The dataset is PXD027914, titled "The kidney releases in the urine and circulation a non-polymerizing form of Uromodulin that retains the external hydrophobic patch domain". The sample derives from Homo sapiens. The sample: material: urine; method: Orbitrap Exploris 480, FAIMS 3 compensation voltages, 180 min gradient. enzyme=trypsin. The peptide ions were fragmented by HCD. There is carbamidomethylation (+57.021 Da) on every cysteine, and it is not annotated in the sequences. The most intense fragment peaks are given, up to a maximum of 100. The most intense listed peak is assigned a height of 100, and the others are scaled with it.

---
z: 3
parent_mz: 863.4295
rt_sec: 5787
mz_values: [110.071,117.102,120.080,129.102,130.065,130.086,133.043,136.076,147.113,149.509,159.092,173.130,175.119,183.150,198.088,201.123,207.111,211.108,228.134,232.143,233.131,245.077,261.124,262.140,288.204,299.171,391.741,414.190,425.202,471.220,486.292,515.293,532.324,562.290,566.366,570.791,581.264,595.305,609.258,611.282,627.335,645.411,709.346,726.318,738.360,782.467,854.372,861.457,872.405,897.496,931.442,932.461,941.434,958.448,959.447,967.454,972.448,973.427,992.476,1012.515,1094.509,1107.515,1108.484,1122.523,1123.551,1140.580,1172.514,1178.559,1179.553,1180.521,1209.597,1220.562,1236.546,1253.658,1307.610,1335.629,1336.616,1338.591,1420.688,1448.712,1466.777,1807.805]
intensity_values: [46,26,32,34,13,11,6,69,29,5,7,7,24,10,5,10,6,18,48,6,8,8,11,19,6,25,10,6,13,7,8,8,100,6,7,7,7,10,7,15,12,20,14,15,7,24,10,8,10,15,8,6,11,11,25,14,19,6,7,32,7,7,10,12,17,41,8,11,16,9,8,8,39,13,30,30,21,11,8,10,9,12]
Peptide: RYFQNYSYGGVIQDDHIPFLR
How sure: 0.99
Close rivals: none
Molecular formula: C120H170N32O33
Mass error: +2.3 ppm
Matched intensity: 52%
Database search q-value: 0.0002
Protein match: Glutaminyl-peptide cyclotransferase (QPCT, Q16769)
Position in protein: 292-312
Species: Homo sapiens
Precursor neutral mass: 2587.267 Da
Labelled peaks: 110.071: imm(H); 120.080: imm(F); 136.076: imm(Y); 175.119: y1; 288.204: y2; 391.741: y6++; 471.220: b7-H2O++; 515.293: y4-NH3; 532.324: y4; 562.290: y9-NH3++; 570.791: y9++; 581.264: b9-H2O++; 595.305: b4; 627.335: y10++; 645.411: y5; 709.346: b5; 782.467: y6; 872.405: b6; 897.496: y7; 931.442: a7; 941.434: b7-H2O; 959.447: b7; 972.448: b16++; 1012.515: y8; 1123.551: y9-NH3; 1140.580: y9; 1236.546: b10; 1253.658: y10; 1335.629: b11; 1448.712: b12; 1466.777: y13